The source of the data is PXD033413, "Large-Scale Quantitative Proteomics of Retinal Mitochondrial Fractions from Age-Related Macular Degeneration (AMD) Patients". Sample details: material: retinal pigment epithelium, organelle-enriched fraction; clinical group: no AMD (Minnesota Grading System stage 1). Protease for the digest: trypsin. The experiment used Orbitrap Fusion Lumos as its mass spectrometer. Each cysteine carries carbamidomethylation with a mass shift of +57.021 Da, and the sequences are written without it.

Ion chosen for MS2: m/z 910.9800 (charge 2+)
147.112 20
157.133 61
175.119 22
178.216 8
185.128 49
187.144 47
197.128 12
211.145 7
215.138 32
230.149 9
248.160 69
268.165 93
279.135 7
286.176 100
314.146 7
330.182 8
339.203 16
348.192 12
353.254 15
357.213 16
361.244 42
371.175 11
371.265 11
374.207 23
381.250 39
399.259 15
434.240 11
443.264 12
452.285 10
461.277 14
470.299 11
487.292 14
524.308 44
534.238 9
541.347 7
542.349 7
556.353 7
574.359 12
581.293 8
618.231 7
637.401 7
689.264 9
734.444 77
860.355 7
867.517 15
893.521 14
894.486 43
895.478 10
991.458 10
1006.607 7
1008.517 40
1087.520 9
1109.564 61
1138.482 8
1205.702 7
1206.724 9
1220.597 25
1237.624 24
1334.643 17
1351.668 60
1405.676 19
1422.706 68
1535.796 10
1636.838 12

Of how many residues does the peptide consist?
Its length is 16 residues.

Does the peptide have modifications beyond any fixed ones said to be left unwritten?
The answer is no.

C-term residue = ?
Lysine (K)

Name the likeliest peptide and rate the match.
AITIANQTNCPLYITK (prob. 99%)

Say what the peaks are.
y1+: 147.11
y2+: 248.16
y3+: 361.24
y4+: 524.31
y6+: 734.44
y8+: 1008.52
y9+: 1109.56
y10+: 1237.62
y11+: 1351.67
y12+: 1422.71
y13+: 1535.80
y14+: 1636.84
b2+: 185.13
b3+: 286.18
b4+: 399.26
b5+: 470.30
b10+: 1087.52
y2-H2O+: 230.15
y10-NH3+: 1220.60
y11-NH3+: 1334.64
y12-NH3+: 1405.68
b3-H2O+: 268.17
b4-H2O+: 381.25
b5-H2O+: 452.29
a2+: 157.13
a4+: 371.27
internal-IT-CO: 187.14
internal-IT-H2O: 197.13
internal-PL: 211.15
internal-IT: 215.14
internal-ANQ: 314.15
internal-CPL: 371.18
internal-PLY: 374.21
internal-PLYI: 487.29
internal-CPLY: 534.24

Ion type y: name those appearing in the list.
y1, y2, y3, y4, y6, y8, y9, y10, y11, y12, y13 and y14.

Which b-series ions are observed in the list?
b2, b3, b4, b5 and b10.